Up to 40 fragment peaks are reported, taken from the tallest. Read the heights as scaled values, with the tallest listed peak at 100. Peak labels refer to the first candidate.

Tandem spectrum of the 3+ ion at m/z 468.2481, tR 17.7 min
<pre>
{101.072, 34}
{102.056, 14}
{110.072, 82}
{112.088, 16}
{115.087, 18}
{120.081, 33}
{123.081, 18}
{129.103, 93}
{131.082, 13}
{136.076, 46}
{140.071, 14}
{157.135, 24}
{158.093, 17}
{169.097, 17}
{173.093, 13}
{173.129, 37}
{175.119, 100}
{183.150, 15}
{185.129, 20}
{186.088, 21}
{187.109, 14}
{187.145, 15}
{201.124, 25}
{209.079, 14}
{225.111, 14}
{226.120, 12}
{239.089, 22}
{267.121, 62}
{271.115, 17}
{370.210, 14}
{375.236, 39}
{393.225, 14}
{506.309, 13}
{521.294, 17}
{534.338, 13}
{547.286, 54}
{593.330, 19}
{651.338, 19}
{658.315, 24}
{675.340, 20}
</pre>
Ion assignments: 175.119 = y1 +R | 375.236 = y3 +LS | 547.286 = y5 +GD | 675.340 = y6 +Q | 185.129 = b2 +LA | 370.210 = b4 +GQ | 158.093 = y1-NH3 | 658.315 = y6-NH3 | 157.135 = a2 | 101.072 = imm. Q | 112.088 = imm. R-NH3
Top candidate: LAGQLSSAQGDLSR
Confidence: fairly high
PTMs: none
Molecular formula: C57H99N19O22
Error: +0.9 ppm
Share of listed intensity explained: 33%
Backbone bonds with an ion: 6 of 13
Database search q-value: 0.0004
Protein match: Putative Outer membrane protein, OmpA/MotB family (NITMOv2_0198, A0A0K2G6R5)
Protein positions: 109-122
Protein's organism: Nitrospira moscoviensis
Observed mass: 1401.722 Da
Order not fixed by the main ion series: L1-A2, G3-Q4, L5-A8, G10-D11, L12-S13

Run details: Origin (species): Nitrospira moscoviensis. Sample conditions: strain: M-1; genome: NZ_CP011801.1; material: cells; medium: NOB mineral salts medium with nitrite; setting: membrane bioreactor, steady state; extract: membrane protein fraction (DDM solubilised). Digest: trypsin. Note that the instrument was Q Exactive.